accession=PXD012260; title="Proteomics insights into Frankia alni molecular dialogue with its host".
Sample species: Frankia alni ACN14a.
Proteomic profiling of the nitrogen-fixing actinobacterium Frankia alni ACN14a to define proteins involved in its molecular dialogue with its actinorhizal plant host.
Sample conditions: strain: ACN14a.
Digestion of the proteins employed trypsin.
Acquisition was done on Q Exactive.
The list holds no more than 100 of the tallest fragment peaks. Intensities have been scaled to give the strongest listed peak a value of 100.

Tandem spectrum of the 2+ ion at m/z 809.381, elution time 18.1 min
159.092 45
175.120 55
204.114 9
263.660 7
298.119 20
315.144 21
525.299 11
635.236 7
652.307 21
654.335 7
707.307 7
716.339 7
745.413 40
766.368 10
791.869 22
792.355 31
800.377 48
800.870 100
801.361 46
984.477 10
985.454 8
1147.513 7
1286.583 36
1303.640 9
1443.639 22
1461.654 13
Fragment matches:
imm. W 159.092
y1 175.120
b2-17 298.119
b2 315.144
y4 525.299
y11^2 652.307
y5 654.335
y12^2 716.339
y6-17 766.368
precursor-18^2 800.377
precursor-17^2 800.870
y8-17 984.477
y11-17 1286.583
b12 1443.639
Top candidate: WQSSQAFEEGHRR
Reliability: 90%
Other candidates: none found
Modifications: none
Calculated mass: 1616.7444 Da
Share of listed intensity explained: 67%
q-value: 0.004
Protein match: PE-PGRS family protein PE_PGRS54 (FRAAL6064, Q0RCY6)
Location: 99-111
Observed mass: 1616.747 Da
Residues the ladder does not order: S3-E8, G10-R12